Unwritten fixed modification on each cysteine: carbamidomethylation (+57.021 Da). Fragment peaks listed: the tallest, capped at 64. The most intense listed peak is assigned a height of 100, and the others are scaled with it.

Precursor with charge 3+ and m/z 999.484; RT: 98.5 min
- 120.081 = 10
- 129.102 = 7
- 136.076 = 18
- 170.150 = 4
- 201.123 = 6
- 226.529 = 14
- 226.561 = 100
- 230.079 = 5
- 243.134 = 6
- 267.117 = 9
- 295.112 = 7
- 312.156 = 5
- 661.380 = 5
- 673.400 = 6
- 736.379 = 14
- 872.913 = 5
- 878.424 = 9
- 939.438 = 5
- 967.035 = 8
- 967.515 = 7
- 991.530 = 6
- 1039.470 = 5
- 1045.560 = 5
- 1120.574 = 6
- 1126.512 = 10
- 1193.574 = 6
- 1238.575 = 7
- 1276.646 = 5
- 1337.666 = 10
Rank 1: NLVEIMASHENVYVATVSTSDPVDFMK (toss-up, 60%); or something else (toss-up, 40%)
Labelled peaks:
- 120.081 = 10 = immonium F
- 129.102 = 7 = y1-18
- 136.076 = 18 = immonium Y
- 170.150 = 4 = ?
- 201.123 = 6 = ?
- 226.529 = 14 = ?
- 226.561 = 100 = ?
- 230.079 = 5 = ?
- 243.134 = 6 = ?
- 267.117 = 9 = ?
- 295.112 = 7 = ?
- 312.156 = 5 = int. DPV
- 661.380 = 5 = ?
- 673.400 = 6 = ?
- 736.379 = 14 = y6
- 872.913 = 5 = ?
- 878.424 = 9 = ?
- 939.438 = 5 = ?
- 967.035 = 8 = ?
- 967.515 = 7 = ?
- 991.530 = 6 = ?
- 1039.470 = 5 = y9
- 1045.560 = 5 = ?
- 1120.574 = 6 = ?
- 1126.512 = 10 = y10
- 1193.574 = 6 = ?
- 1238.575 = 7 = b11
- 1276.646 = 5 = ?
- 1337.666 = 10 = b12

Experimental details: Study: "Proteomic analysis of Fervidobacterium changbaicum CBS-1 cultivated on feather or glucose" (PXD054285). Taxonomy: Fervidobacterium changbaicum. Sample details: strain: CBS-1; genome: CP026721. The enzyme used for digestion was trypsin. Instrument | Orbitrap Exploris 480.